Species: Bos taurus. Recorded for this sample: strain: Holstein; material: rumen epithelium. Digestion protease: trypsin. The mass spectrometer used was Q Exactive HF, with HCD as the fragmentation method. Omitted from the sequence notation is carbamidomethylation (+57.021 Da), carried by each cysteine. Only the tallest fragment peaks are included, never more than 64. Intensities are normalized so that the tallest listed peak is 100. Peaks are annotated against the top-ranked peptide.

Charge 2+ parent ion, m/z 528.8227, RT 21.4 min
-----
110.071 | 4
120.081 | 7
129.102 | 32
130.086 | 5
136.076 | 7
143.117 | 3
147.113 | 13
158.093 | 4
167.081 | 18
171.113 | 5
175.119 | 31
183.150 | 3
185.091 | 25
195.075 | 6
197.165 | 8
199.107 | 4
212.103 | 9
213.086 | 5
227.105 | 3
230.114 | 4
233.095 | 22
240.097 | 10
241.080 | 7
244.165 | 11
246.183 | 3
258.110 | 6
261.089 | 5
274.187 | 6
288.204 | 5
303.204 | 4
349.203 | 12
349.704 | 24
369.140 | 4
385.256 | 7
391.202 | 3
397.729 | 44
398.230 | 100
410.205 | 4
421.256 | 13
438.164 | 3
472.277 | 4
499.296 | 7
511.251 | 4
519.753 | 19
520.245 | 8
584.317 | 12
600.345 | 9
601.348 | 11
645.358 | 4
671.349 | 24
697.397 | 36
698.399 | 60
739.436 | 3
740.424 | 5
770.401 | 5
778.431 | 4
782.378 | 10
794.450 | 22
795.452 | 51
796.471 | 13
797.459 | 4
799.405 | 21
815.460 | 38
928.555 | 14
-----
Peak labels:
ion	m/z
y1 +K	147.113
y2 +V	246.183
y3 +G	303.204
y6 +ENV	645.358
y8 +GL	815.460
y9 +I	928.555
y1-H2O	129.102
y1-NH3	130.086
y5-NH3	499.296
y7-H2O	740.424
y8-H2O	797.459
b8-NH3	794.450
b8-NH3^2	397.729
Peptide call: KIGLENVGVK
Conf.: 0.99
Modified residues: none
Formula: C47H85N13O14
Calculated monoisotopic mass: 1055.6339 Da
Mass error: -2.9 ppm
Backbone bonds with an ion: 6 of 9
Protein: Thioredoxin reductase 1, cytoplasmic (TXNRD1, O62768)